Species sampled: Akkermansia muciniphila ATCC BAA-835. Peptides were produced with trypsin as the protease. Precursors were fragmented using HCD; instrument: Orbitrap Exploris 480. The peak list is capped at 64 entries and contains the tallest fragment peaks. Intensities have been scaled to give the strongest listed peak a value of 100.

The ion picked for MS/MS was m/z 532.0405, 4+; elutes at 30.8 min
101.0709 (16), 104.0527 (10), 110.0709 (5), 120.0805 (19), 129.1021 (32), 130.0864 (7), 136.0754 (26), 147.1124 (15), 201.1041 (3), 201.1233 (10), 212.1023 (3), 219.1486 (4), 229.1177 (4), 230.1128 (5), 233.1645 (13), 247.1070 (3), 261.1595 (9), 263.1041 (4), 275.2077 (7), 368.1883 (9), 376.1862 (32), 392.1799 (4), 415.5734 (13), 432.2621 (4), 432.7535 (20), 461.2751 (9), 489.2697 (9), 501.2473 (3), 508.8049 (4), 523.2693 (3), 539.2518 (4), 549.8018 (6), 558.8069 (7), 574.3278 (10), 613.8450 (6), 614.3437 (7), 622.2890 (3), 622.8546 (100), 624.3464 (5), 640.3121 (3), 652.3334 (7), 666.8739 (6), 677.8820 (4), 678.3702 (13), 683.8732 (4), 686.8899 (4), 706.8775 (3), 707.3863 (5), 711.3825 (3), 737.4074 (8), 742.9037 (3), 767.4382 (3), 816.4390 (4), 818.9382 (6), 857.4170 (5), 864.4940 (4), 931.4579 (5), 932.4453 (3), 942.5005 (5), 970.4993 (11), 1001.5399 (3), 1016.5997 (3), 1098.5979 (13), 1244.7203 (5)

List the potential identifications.
IFDIYTQPMELRETIKK 0.99

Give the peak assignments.
m/z 622.85: y10++
m/z 129.10: y1-H2O
m/z 376.19: b3
m/z 136.08: imm. Y
m/z 120.08: imm. F
m/z 101.07: imm. Q
m/z 147.11: y1
m/z 233.16: a2
m/z 678.37: y11-NH3++
m/z 415.57: y10+++
m/z 574.33: y9++
m/z 104.05: imm. M
m/z 201.12: int. DI-CO
m/z 461.28: a4
m/z 489.27: b4
m/z 261.16: b2
m/z 737.41: y12++
m/z 614.34: y10-NH3++
m/z 275.21: y2
m/z 130.09: y1-NH3
m/z 652.33: b5
m/z 818.94: y13++
m/z 613.85: y10-H2O++
m/z 230.11: int. TQ
m/z 539.25: int. FDIY
m/z 263.10: int. FD
m/z 686.89: y11++
m/z 677.88: y11-H2O++
m/z 229.12: int. DI
m/z 508.80: y8++
m/z 392.18: int. DIY
m/z 212.10: int. TQ-H2O
m/z 1016.60: y8

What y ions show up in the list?
y1, y2, y8, y9, y10, y11, y12 and y13.

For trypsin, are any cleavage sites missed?
2 altogether: after R12 and K16.